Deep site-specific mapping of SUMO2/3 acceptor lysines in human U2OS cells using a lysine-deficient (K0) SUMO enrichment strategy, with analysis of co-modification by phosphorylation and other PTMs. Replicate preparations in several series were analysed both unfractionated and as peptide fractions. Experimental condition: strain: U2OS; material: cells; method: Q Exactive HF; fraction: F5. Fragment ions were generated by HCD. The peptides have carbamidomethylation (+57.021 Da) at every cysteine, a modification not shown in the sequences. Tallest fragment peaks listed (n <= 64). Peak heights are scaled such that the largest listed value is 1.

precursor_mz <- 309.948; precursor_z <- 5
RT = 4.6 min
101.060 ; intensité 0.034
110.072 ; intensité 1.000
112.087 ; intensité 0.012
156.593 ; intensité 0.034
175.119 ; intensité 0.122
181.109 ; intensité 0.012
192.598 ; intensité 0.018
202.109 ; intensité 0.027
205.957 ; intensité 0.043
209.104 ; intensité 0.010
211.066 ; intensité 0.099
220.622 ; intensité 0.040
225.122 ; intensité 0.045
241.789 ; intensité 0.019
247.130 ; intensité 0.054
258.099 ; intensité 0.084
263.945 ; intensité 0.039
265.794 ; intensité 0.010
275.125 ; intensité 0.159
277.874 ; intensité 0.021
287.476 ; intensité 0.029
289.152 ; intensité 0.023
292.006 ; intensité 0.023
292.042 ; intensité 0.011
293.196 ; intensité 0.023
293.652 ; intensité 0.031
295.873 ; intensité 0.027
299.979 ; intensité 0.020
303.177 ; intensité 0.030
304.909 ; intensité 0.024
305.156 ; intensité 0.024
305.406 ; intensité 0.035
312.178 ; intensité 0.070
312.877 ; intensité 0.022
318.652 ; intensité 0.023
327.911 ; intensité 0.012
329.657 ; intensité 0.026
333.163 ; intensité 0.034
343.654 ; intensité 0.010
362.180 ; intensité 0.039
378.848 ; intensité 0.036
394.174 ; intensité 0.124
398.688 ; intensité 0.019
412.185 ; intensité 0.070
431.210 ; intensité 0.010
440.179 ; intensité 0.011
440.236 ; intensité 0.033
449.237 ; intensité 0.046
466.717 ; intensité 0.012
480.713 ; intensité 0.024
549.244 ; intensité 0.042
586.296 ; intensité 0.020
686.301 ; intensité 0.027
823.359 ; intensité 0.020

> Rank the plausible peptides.
HHHHHHHHHHR
Match confidence: 0.99

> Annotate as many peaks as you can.
175.119 = y1 | 312.178 = y2 | 156.593 = y2^2 | 449.237 = y3 | 225.122 = y3^2 | 586.296 = y4 | 293.652 = y4^2 | 362.180 = y5^2 | 241.789 = y5^3 | 287.476 = y6^3 | 333.163 = y7^3 | 378.848 = y8^3 | 275.125 = b2 | 412.185 = b3 | 549.244 = b4 | 686.301 = b5 | 343.654 = b5^2 | 823.359 = b6 | 480.713 = b7^2 | 394.174 = b3-H2O | 247.130 = a2 | 110.072 = Imm-H | 112.087 = Imm-R-NH3